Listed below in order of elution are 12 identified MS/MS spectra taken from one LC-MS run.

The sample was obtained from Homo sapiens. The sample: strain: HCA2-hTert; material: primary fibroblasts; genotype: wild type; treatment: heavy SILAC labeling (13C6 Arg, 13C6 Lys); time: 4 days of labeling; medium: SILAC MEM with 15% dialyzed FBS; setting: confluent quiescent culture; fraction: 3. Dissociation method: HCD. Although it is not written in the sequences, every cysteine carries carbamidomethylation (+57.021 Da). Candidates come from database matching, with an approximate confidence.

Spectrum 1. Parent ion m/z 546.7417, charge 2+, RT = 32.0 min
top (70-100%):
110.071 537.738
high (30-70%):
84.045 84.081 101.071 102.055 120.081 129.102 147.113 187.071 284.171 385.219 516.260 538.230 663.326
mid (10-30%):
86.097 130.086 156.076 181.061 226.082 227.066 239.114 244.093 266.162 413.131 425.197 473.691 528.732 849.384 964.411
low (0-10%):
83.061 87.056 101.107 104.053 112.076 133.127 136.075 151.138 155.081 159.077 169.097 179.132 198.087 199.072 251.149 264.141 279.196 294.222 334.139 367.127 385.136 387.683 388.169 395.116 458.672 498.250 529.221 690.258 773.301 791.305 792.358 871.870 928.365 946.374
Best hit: QN(deam)GEFMTHK
Posterior probability: 0.99
Mods: deamidation on N2 | Error: -1.6 ppm | Backbone bonds with an ion: 8 of 8 | Precursor neutral mass: 1091.469 Da
Fragment annotation:
84.045  imm(E-H2O)
84.081  imm(K-NH3)
101.071  a1
101.107  imm(K)
102.055  imm(E)
104.053  imm(M)
110.071  imm(H)
120.081  imm(F)
129.102  y1-H2O
130.086  y1-NH3
147.113  y1
159.077  GE-CO internal
187.071  GE internal
226.082  b2-H2O
227.066  b2-NH3
239.114  TH internal
244.093  b2
266.162  y2-H2O
284.171  y2
334.139  GEF internal
385.219  y3
387.683  y6-H2O²⁺
388.169  y6-NH3²⁺
413.131  b4-NH3
425.197  y7²⁺
473.691  b8²⁺
498.250  y4-H2O
516.260  y4
537.738  precursor-H2O²⁺
538.230  precursor-NH3²⁺
663.326  y5
690.258  b6-H2O
791.305  b7-H2O
792.358  y6
849.384  y7
928.365  b8-H2O
946.374  b8
964.411  y8

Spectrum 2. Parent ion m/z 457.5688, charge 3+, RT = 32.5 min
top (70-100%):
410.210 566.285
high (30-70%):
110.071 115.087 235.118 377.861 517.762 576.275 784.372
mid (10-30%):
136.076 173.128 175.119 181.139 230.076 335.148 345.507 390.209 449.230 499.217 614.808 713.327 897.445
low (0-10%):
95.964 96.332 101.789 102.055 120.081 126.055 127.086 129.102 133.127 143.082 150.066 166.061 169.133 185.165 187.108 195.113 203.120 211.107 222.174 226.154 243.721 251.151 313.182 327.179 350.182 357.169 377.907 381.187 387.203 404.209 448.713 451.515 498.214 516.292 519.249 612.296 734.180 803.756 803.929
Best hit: (carb)-VPPHLAHGESGAR
Posterior probability: 0.99
Mods: carbamylation on the N-terminus | Error: -0.4 ppm | Backbone bonds with an ion: 10 of 12 | Precursor neutral mass: 1369.685 Da
Fragment annotation:
102.055  imm(E)
110.071  imm(H)
115.087  a1
143.082  b1
175.119  y1
195.113  PP internal
235.118  PH internal
251.151  HL internal
345.507  y10³⁺
357.169  y7²⁺
377.861  y11³⁺
390.209  y4
410.210  y12³⁺
449.230  y9²⁺
516.292  PPHLA internal
517.762  y10²⁺
519.249  y5
566.285  y11²⁺
576.275  y6
614.808  y12²⁺
713.327  y7
784.372  y8
897.445  y9

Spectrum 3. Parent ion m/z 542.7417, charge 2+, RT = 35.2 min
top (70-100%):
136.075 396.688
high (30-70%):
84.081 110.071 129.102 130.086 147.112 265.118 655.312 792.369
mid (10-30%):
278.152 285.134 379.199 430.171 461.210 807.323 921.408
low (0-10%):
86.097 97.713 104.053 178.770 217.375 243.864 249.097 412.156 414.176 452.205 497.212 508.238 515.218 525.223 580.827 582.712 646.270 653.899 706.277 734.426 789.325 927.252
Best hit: YEHFETMK
Posterior probability: 0.99
Mods: none | Error: -0.6 ppm | Backbone bonds with an ion: 7 of 7 | Precursor neutral mass: 1083.469 Da
Fragment annotation:
84.081  imm(K-NH3)
104.053  imm(M)
110.071  imm(H)
129.102  y1-H2O
130.086  y1-NH3
136.075  imm(Y)
147.112  y1
265.118  a2
278.152  y2
285.134  HF internal
379.199  y3
396.688  y6²⁺
412.156  b3-H2O
414.176  EHF internal
430.171  b3
452.205  y7-H2O²⁺
461.210  y7²⁺
508.238  y4
655.312  y5
706.277  b5
789.325  b6-H2O
792.369  y6
807.323  b6
921.408  y7

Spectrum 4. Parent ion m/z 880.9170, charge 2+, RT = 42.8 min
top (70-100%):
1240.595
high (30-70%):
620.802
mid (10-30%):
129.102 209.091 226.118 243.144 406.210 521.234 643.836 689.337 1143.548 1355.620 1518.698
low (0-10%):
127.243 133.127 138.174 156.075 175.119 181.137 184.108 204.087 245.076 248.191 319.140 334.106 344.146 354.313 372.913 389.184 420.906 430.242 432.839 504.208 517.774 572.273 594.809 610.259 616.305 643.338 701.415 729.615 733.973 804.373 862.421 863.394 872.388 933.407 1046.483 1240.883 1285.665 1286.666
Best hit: NKYDPPLEDGAMPSAR
Posterior probability: 0.99
Mods: none | Error: -0.3 ppm | Backbone bonds with an ion: 10 of 15 | Precursor neutral mass: 1759.819 Da
Fragment annotation:
175.119  y1
226.118  b2-NH3
243.144  b2
245.076  ED internal
389.184  b3-NH3
406.210  b3
430.242  y4
504.208  b4-NH3
521.234  b4
572.273  y11²⁺
620.802  y12²⁺
689.337  y7
804.373  y8
872.388  precursor-NH3²⁺
933.407  y9
1046.483  y10
1143.548  y11
1240.595  y12
1355.620  y13
1518.698  y14

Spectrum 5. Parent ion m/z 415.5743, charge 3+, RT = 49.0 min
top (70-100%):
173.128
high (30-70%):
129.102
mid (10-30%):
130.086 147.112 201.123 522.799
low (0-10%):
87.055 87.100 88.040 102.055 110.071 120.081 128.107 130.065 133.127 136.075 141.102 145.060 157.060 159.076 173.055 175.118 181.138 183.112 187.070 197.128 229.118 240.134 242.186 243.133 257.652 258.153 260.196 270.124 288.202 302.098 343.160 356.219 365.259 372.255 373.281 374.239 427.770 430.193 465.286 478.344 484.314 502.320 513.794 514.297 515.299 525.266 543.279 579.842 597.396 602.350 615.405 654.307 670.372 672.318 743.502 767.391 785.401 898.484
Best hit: SLDGEKLELLK
Posterior probability: 0.99
Mods: none | Error: -1.0 ppm | Backbone bonds with an ion: 8 of 10 | Precursor neutral mass: 1243.701 Da
Fragment annotation:
88.040  imm(D)
102.055  imm(E)
129.102  y1-H2O
130.086  y1-NH3
145.060  DG-CO internal
147.112  y1
159.076  GE-CO internal
173.055  DG internal
173.128  a2
183.112  b2-H2O
187.070  GE internal
201.123  b2
229.118  LD internal
242.186  y2-H2O
243.133  LE internal
260.196  y2
302.098  DGE internal
356.219  LEL internal
372.255  y6²⁺
373.281  y3
427.770  y7-H2O²⁺
430.193  DGEK internal
465.286  y8²⁺
484.314  y4-H2O
502.320  y4
513.794  y9-H2O²⁺
522.799  y9²⁺
597.396  y5-H2O
615.405  y5
743.502  y6

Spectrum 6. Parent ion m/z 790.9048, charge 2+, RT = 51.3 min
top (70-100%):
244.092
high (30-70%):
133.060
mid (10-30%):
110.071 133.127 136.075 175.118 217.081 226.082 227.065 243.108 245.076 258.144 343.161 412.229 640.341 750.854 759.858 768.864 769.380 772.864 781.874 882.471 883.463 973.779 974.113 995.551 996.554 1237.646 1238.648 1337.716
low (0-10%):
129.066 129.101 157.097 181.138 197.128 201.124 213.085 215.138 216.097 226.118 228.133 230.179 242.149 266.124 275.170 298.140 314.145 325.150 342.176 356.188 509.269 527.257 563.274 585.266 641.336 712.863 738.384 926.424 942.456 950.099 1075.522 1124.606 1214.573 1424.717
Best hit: DQVNQLLELDHQK picked at isotope +1
Posterior probability: 0.85
Mods: none | Backbone bonds with an ion: 9 of 12 | Precursor neutral mass: 1579.795 Da (M+1 peak)
Fragment annotation:
110.071  imm(H)
129.101  y1-H2O
216.097  a2
226.082  b2-H2O
227.065  b2-NH3
228.133  QV internal
242.149  QL internal
243.108  NQ internal
244.092  b2
258.144  y2-NH3
266.124  HQ internal
275.170  y2
325.150  b3-H2O
342.176  QVN internal
343.161  b3
412.229  y3
527.257  y4
585.266  b5
640.341  y5
769.380  y6
882.471  y7
995.551  y8
996.554  y8 M+1
1237.646  y10
1238.648  y10 M+1

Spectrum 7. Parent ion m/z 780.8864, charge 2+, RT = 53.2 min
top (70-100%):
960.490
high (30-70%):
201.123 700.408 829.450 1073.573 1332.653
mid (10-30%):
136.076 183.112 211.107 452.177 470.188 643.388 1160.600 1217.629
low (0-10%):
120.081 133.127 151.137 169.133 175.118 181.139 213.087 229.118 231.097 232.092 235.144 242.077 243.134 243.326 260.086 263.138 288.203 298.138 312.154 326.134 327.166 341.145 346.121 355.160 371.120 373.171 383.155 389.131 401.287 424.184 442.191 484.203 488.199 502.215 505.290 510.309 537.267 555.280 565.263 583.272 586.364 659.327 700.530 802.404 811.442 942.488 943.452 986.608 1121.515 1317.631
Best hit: EVDGSIMEGGGQILR
Posterior probability: 0.99
Mods: none | Error: -2.0 ppm | Backbone bonds with an ion: 12 of 14 | Precursor neutral mass: 1559.758 Da
Fragment annotation:
175.118  y1
201.123  a2
211.107  b2-H2O
229.118  b2
242.077  DGS-H2O internal
260.086  DGS internal
288.203  y2
326.134  b3-H2O
373.171  DGSI internal
383.155  b4-H2O
401.287  y3
470.188  b5-H2O
488.199  b5
583.272  b6-H2O
586.364  y5
643.388  y6
700.408  y7
811.442  y8-H2O
829.450  y8
942.488  y9-H2O
960.490  y9
1073.573  y10
1160.600  y11
1217.629  y12
1332.653  y13

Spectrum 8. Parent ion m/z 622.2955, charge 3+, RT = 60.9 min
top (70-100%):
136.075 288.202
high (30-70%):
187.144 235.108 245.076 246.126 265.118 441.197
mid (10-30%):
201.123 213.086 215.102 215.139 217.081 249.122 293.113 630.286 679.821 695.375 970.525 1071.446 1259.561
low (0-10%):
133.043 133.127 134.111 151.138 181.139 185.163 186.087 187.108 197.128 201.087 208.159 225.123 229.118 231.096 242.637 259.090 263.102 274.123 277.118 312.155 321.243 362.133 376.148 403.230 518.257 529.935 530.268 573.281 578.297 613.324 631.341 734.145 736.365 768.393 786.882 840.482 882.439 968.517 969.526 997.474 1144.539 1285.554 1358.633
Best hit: YETLVDFDNHLDDIR
Posterior probability: 0.99
Mods: none | Error: +0.4 ppm | Backbone bonds with an ion: 12 of 14 | Precursor neutral mass: 1863.865 Da
Fragment annotation:
136.075  imm(Y)
187.108  VD-CO internal
187.144  TL-CO internal
197.128  TL-H2O internal
201.123  LD-CO internal
213.086  ET-H2O internal
215.102  VD internal
215.139  TL internal
229.118  LD internal
231.096  ET internal
235.108  DF-CO internal
263.102  DF internal
265.118  a2
288.202  y2
293.113  b2
376.148  b3-H2O
403.230  y3
518.257  y4
613.324  y5-H2O
630.286  y10²⁺
631.341  y5
679.821  y11²⁺
736.365  y12²⁺
768.393  y6
786.882  y13²⁺
882.439  y7
997.474  y8
1144.539  y9
1259.561  y10
1358.633  y11

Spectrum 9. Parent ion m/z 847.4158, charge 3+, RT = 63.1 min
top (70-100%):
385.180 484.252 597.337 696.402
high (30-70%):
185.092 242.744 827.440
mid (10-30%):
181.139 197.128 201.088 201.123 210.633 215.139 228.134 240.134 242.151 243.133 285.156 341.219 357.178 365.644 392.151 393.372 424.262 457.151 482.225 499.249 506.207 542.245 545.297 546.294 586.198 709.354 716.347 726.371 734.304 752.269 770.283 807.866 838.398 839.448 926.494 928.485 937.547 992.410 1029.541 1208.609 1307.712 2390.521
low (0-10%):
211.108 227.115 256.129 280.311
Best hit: VVDNGLQLSPEDDETTMVLVGTAH
Posterior probability: 0.90
Mods: none | Error: +5.7 ppm | Backbone bonds with an ion: 11 of 23 | Precursor neutral mass: 2539.226 Da
Fragment annotation:
185.092  SP internal
201.123  LS internal
227.115  y2
242.151  LQ internal
285.156  NGL internal
385.180  y4
484.252  y5
586.198  PEDDE internal
597.337  y6
696.402  y7
709.354  b7-NH3
726.371  b7
807.866  y15²⁺
827.440  y8
839.448  b8
926.494  b9
928.485  y9
1029.541  y10

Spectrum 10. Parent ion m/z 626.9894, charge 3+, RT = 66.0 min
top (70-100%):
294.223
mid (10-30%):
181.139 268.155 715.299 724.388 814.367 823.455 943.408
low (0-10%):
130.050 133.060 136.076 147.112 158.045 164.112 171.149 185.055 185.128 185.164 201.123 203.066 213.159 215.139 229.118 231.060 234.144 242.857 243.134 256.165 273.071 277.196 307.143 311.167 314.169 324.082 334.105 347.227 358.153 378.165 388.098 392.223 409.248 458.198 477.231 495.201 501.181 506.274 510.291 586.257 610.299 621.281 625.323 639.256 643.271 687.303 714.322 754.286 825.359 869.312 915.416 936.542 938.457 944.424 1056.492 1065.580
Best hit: RGEDQEVELVVDYISK
Posterior probability: 0.99
Mods: none | Error: +4.9 ppm | Backbone bonds with an ion: 12 of 15 | Precursor neutral mass: 1877.946 Da
Fragment annotation:
136.076  imm(Y)
147.112  y1
234.144  y2
314.169  VVD internal
347.227  y3
358.153  b6²⁺
378.165  VDY internal
458.198  b4
477.231  VVDY internal
510.291  y4
586.257  b5
625.323  y5
687.303  a6
715.299  b6
724.388  y6
814.367  b7
823.455  y7
915.416  a8
936.542  y8
943.408  b8
1056.492  b9
1065.580  y9

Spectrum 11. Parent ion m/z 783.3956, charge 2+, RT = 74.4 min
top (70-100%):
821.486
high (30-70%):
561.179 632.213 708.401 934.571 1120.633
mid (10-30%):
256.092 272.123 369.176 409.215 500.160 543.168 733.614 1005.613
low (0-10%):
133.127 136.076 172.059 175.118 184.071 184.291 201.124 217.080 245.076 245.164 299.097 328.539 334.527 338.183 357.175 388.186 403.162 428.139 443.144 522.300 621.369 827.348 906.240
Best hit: (carb)-GTDEDAIISVLAYR
Posterior probability: 0.99
Mods: carbamylation on the N-terminus | Error: +2.1 ppm | Backbone bonds with an ion: 10 of 13 | Precursor neutral mass: 1564.777 Da
Fragment annotation:
136.076  imm(Y)
175.118  y1
184.071  b2-H2O
201.124  IS internal
217.080  TD internal
245.076  DE internal
299.097  b3-H2O
338.183  y2
409.215  y3
428.139  b4-H2O
522.300  y4
543.168  b5-H2O
561.179  b5
621.369  y5
632.213  b6
708.401  y6
821.486  y7
934.571  y8
1005.613  y9
1120.633  y10

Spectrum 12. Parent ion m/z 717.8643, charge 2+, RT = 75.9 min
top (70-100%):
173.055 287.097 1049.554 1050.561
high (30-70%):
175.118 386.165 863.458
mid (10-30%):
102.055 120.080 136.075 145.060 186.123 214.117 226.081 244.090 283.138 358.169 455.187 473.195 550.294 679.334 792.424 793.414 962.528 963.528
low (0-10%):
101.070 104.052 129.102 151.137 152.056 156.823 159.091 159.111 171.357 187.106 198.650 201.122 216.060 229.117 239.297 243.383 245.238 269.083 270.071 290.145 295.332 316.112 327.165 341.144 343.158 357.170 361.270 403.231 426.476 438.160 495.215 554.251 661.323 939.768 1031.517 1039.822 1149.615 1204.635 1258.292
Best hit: (carb)-ENVSVALEFLDR
Posterior probability: 0.99
Mods: carbamylation on the N-terminus | Error: -0.7 ppm | Backbone bonds with an ion: 11 of 11 | Precursor neutral mass: 1433.714 Da
Fragment annotation:
102.055  imm(E)
120.080  imm(F)
145.060  a1
159.111  VS-CO internal
173.055  b1
175.118  y1
186.123  NV-CO internal
187.106  VS internal
201.122  LD-CO internal
214.117  NV internal
229.117  LD internal
269.083  b2-H2O
270.071  b2-NH3
287.097  b2
290.145  y2
358.169  a3
386.165  b3
403.231  y3
455.187  b4-H2O
473.195  b4
550.294  y4
554.251  b5-H2O
661.323  y5-H2O
679.334  y5
792.424  y6
863.458  y7
962.528  y8
1049.554  y9
1050.561  y9 M+1